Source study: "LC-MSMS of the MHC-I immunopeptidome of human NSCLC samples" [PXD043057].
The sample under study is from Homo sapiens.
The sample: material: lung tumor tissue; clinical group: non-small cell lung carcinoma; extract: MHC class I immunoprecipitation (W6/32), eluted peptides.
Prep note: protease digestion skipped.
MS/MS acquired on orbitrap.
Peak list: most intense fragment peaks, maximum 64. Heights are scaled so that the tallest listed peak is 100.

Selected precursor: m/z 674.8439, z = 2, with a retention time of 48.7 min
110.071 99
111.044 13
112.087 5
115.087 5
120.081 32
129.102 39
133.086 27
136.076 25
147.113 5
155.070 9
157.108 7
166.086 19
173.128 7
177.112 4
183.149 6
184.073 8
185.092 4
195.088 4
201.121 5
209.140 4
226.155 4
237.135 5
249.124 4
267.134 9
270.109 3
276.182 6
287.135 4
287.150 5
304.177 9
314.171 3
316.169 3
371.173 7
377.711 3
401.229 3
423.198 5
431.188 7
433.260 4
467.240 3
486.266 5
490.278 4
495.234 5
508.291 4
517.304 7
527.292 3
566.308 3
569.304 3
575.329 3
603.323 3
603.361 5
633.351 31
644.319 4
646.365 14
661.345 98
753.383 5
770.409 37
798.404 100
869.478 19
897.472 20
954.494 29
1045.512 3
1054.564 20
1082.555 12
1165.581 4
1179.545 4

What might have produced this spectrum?
RFPPYHVGQTF
Match probability: 99%

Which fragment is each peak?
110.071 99 H immonium
111.044 13 none
112.087 5 R-NH3 immonium
115.087 5 none
120.081 32 F immonium
129.102 39 none
133.086 27 none
136.076 25 Y immonium
147.113 5 none
155.070 9 none
157.108 7 none
166.086 19 y1
173.128 7 none
177.112 4 none
183.149 6 none
184.073 8 none
185.092 4 none
195.088 4 none
201.121 5 none
209.140 4 int. HV-CO
226.155 4 none
237.135 5 int. HV
249.124 4 y2-H2O
267.134 9 y2
270.109 3 none
276.182 6 a2
287.135 4 int. GQT
287.150 5 b2-NH3
304.177 9 b2
314.171 3 none
316.169 3 none
371.173 7 none
377.711 3 none
401.229 3 b3
423.198 5 none
431.188 7 none
433.260 4 none
467.240 3 none
486.266 5 none
490.278 4 none
495.234 5 int. PPYH
508.291 4 none
517.304 7 none
527.292 3 none
566.308 3 none
569.304 3 none
575.329 3 none
603.323 3 none
603.361 5 none
633.351 31 a5
644.319 4 b5-NH3
646.365 14 none
661.345 98 b5
753.383 5 none
770.409 37 a6
798.404 100 b6
869.478 19 a7
897.472 20 b7
954.494 29 b8
1045.512 3 y9
1054.564 20 a9
1082.555 12 b9
1165.581 4 b10-H2O
1179.545 4 none

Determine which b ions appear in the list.
b2, b3, b5, b6, b7, b8 and b9.

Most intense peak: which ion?
Assignment for m/z 798.404: b6, i.e. the first 6 residues (RFPPYH), charge 1+.